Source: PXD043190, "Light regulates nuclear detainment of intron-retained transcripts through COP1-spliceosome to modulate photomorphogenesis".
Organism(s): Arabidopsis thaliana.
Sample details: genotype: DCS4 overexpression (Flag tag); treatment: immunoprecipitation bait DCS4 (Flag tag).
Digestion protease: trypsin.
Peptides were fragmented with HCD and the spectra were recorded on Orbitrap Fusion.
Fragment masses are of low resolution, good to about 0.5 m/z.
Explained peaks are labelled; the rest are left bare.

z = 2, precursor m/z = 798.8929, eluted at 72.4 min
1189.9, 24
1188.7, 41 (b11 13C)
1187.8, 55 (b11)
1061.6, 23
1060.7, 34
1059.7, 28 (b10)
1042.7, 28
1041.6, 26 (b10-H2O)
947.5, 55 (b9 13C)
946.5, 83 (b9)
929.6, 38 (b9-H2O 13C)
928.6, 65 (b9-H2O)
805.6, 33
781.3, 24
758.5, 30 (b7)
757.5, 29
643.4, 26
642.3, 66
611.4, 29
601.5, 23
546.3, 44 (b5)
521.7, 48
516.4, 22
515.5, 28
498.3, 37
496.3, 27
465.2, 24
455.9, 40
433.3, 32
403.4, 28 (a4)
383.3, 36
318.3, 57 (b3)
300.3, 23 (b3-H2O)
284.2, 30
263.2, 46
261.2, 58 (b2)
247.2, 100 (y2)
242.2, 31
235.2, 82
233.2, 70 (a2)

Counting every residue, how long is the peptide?
The peptide has 14 residues.

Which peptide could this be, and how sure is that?
LFGIDPDSTIQYVE, very strong

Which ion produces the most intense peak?
The ion observed at m/z 247.2 is y2. It represents the last 2 residues (VE), charge 1+.